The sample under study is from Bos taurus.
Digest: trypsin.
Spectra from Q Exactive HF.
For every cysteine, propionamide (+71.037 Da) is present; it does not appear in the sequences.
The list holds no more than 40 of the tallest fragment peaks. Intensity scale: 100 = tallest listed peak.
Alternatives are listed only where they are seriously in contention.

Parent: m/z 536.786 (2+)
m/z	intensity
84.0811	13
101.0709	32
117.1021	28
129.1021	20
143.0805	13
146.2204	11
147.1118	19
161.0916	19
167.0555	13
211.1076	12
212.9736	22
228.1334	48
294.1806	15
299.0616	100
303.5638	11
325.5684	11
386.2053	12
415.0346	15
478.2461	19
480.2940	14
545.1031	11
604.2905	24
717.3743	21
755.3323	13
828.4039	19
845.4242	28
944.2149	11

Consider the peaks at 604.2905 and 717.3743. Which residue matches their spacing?
Subtraction gives 113.0838, which matches the residue mass of leucine or isoleucine (L/I) (113.0841).

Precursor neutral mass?
1071.557 Da = 2 × (m/z − 1.00728).

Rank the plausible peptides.
VQQLAEEQK (99%)

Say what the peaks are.
b2	228.1334
Q immonium	101.0709
y7	845.4242
y5	604.2905
y6	717.3743
y1-H2O	129.1021
y1	147.1118
y7-NH3	828.4039
y8-H2O^2+	478.2461
K-NH3 immonium	84.0811
y3-H2O	386.2053
b2-NH3	211.1076

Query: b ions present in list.
b2.

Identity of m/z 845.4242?
It is y7 at m/z 845.4242: the last 7 residues (QLAEEQK), charge 1+.

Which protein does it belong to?
Large ribosomal subunit protein mL64 (GADD45GIP1, A1A4P4), residues 105 to 113.

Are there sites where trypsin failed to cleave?
None present.